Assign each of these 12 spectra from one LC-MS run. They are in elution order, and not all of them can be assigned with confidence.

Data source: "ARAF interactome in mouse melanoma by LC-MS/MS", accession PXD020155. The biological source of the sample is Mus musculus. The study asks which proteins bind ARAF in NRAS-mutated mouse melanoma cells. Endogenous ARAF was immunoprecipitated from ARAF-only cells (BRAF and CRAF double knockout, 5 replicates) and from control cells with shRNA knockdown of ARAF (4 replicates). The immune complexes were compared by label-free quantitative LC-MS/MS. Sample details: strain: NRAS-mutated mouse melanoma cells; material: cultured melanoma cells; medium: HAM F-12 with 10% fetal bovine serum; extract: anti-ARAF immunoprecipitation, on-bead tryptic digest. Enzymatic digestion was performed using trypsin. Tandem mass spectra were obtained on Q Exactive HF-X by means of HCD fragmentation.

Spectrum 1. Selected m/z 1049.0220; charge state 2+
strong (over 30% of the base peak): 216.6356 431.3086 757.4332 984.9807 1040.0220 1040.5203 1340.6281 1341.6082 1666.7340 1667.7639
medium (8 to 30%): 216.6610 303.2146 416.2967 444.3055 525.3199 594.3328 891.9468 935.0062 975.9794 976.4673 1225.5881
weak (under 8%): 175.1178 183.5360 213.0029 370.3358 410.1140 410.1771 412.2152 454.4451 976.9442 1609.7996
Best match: unidentified

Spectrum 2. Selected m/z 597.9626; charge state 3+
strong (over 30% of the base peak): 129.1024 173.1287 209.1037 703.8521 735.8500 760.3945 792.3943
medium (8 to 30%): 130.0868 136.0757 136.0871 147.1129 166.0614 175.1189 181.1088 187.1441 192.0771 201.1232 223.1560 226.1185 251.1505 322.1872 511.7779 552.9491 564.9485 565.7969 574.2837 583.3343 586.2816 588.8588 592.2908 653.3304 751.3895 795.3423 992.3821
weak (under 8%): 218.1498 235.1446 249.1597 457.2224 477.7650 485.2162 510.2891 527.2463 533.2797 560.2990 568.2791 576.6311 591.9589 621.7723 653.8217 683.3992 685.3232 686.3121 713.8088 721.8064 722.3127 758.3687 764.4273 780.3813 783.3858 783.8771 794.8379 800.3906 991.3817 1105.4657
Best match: AHLTNQYM[Oxidation]QRVAGMR (70%); AHLTNQYMQRVAGM[Oxidation]R (20%)
From protein: Polyadenylate-binding protein (Pabpc4, Q6PHQ9)
Species: Mus musculus
Fragment matches under the best match:
y13-CH4SO^2 760.3945
b2 209.1037
y12-CH4SO^2 703.8521
y13^2 792.3943
y12^2 735.8500
a2 181.1088
b3 322.1872
immonium Y 136.0757
y14^3 574.2837
y1 175.1189
y11-CH4SO^2 653.3304
p-NH3^3 592.2908
p-CH4SO^3 576.6311
p-H2O^3 591.9589
y11^2 685.3232
y5 533.2797
y13-NH3^2 783.8771
y13-H2O^2 783.3858
b14-H2O^2 800.3906

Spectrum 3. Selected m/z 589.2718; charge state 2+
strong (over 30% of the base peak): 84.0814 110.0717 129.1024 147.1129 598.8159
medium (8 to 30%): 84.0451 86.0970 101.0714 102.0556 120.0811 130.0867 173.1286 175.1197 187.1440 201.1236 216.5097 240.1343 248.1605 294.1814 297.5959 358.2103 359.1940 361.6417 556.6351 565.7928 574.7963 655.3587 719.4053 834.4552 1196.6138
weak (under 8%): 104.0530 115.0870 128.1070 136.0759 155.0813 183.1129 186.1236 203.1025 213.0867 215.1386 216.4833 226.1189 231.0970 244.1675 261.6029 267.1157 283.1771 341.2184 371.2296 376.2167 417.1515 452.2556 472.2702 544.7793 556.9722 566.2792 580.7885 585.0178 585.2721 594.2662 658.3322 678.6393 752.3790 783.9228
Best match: no confident match

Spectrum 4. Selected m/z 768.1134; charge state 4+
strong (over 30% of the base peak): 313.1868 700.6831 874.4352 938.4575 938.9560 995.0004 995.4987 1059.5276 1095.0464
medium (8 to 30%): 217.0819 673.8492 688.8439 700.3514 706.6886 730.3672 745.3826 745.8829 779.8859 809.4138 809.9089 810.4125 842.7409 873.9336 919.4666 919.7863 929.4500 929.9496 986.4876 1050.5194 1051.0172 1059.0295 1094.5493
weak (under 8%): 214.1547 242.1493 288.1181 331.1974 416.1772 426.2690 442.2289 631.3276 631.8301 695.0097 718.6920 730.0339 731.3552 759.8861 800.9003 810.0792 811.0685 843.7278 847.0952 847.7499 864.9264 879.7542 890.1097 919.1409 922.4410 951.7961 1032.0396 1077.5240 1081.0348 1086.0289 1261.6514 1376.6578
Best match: unknown

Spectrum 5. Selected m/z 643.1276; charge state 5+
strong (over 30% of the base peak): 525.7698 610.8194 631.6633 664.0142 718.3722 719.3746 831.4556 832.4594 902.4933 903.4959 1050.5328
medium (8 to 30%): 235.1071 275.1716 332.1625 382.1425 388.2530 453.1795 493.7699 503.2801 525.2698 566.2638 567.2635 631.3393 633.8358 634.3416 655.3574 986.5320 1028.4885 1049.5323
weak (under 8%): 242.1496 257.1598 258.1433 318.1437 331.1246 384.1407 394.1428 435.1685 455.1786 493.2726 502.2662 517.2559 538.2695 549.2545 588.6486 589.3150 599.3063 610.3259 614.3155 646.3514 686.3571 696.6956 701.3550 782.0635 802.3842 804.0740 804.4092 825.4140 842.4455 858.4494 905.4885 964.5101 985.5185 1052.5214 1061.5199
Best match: VLM[Oxidation]GRVPDRGGRPNEIEPPPPEM[Oxidation]PPWQK (90%)
Mods: oxidation on M3 and oxidation on M23
Error: -1.6 ppm
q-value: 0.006
Fragment matches:
b17^3 631.6633
b18^3 664.0142
y5 655.3574
y2 275.1716
y8 1028.4885
y2-NH3 258.1433
b22^3 13C 804.4092
b16^3 588.6486
y2-H2O 257.1598
y6 802.3842
b22^3 804.0740
Probable co-eluting peptide: SFM[Oxidation]ALSQDIQK (2+), giving b2 235.1071, b3 382.1425, y3 388.2530, b4 453.1795, y4 503.2801, b5 566.2638, y5 631.3393, y6 718.3722, y7 831.4556, y8 902.4933, y9 1049.5323

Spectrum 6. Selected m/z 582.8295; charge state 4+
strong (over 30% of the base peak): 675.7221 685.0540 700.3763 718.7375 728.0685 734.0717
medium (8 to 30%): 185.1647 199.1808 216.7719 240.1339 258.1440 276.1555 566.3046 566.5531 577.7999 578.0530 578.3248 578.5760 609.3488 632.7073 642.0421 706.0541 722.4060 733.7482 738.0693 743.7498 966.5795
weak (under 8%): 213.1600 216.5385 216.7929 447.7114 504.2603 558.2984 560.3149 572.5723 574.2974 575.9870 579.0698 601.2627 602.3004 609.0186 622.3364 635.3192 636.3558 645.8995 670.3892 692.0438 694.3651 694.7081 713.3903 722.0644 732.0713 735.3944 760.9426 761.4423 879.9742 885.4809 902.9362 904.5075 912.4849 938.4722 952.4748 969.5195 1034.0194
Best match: VLSNRPIMFRGAVRLNVEEK (80%)
Fragment matches:
b18^3 685.0540
b19^3 728.0685
y2-H2O 258.1440
a2 185.1647
y2 276.1555
y19^3 743.7498
y18^3 706.0541
p-NH3^4 578.5760
b17^3 642.0421
b16^3 13C 609.3488
p-H2O^4 578.3248
b16^3 609.0186
b16-NH3^2 904.5075
y6-H2O 713.3903
b2 213.1600
b11^2 636.3558

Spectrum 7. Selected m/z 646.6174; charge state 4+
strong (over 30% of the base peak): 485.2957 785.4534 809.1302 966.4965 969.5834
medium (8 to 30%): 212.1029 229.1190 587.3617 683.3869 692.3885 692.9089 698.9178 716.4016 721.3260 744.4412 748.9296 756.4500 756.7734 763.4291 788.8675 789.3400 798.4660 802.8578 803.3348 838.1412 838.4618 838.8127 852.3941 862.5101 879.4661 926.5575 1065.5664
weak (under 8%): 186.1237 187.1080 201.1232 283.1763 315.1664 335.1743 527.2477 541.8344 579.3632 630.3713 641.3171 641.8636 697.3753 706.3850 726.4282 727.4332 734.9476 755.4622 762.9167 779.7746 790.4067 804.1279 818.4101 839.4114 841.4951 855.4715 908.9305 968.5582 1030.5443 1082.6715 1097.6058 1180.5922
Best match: no confident match

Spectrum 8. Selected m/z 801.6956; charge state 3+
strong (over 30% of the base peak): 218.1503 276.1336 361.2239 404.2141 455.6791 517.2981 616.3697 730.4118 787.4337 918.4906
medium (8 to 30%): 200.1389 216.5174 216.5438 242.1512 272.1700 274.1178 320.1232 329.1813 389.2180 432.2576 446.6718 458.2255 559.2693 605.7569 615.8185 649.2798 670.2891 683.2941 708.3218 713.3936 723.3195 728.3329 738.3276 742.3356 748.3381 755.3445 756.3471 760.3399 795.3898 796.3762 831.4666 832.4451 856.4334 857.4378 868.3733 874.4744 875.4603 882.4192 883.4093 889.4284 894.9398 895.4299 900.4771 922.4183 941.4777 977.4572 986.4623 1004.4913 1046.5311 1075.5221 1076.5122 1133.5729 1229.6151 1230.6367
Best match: no confident match

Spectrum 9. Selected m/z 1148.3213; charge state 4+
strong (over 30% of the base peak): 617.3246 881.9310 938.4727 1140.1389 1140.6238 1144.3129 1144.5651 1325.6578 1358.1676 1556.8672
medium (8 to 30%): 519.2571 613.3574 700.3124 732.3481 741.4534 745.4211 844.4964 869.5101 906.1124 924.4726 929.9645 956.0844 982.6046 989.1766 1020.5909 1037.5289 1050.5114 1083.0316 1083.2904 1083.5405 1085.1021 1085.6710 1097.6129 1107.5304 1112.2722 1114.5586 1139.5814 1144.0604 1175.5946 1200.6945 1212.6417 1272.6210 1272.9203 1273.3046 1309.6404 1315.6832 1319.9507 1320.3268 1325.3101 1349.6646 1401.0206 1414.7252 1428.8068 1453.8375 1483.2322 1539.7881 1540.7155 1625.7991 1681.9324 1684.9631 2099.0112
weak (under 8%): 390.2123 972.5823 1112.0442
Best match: no peptide assigned

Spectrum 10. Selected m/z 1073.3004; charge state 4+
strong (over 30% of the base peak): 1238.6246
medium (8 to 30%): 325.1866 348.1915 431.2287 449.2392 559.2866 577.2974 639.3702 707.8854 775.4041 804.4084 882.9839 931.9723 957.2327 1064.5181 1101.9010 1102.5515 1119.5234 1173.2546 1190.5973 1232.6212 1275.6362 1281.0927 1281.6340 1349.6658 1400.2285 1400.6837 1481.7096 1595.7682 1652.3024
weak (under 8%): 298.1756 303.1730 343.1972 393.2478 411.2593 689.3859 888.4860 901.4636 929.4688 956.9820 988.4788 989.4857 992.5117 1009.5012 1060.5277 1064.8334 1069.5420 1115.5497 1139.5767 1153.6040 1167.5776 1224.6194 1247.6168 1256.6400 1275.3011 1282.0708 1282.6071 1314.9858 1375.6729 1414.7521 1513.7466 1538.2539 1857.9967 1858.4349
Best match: SFLTQPVTLLDIYTHWQQTSELGQKQKAEDDETLQAK (90%)
Mods: none
Error: +5.4 ppm
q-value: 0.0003
From protein: Treacle protein (Tcof1, O08784)
Species: Mus musculus
Fragment matches:
y32^3 1238.6246
b3 348.1915
b4-H2O 431.2287
b4 449.2392
y30^3 1173.2546
b5-H2O 559.2866
y25^2 1481.7096
y27^2 1595.7682
internal PVTLLD 639.3702
y7 804.4084
b5 577.2974
y10 1119.5234
internal QPV 325.1866
y23^2 1349.6658
y28^2 1652.3024
y17-H2O^2 956.9820
y6 689.3859
y26^2 1538.2539
internal PVT 298.1756
internal LTQ 343.1972
internal PVTL 411.2593
y34^3 1314.9858
y29^3 1139.5767
y11 1247.6168
y20-NH3^2 1115.5497
y16^2 901.4636
b26-NH3^2 1513.7466
y12 1375.6729
y18^2 1009.5012

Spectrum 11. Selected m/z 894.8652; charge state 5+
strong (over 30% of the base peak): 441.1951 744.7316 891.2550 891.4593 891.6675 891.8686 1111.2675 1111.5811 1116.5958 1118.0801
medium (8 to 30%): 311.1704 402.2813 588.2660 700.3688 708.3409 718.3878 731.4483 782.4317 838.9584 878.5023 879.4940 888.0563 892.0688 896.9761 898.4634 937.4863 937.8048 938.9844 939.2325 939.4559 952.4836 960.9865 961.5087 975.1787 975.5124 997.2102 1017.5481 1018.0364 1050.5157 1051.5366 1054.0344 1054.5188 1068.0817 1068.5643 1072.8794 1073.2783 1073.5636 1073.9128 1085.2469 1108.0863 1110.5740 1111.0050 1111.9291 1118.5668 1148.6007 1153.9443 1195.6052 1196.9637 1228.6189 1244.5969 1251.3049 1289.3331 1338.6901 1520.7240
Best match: no reliable match

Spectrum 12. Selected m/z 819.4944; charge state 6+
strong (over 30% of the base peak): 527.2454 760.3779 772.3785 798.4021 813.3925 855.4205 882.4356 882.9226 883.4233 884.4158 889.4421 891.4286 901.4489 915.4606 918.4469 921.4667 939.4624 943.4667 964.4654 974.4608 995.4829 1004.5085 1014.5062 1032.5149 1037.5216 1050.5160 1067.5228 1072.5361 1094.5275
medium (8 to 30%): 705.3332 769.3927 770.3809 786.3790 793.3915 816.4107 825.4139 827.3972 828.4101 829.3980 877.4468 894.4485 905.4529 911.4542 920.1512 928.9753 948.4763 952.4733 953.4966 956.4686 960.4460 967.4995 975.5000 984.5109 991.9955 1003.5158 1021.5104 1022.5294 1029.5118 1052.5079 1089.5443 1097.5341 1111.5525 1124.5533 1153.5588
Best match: unidentified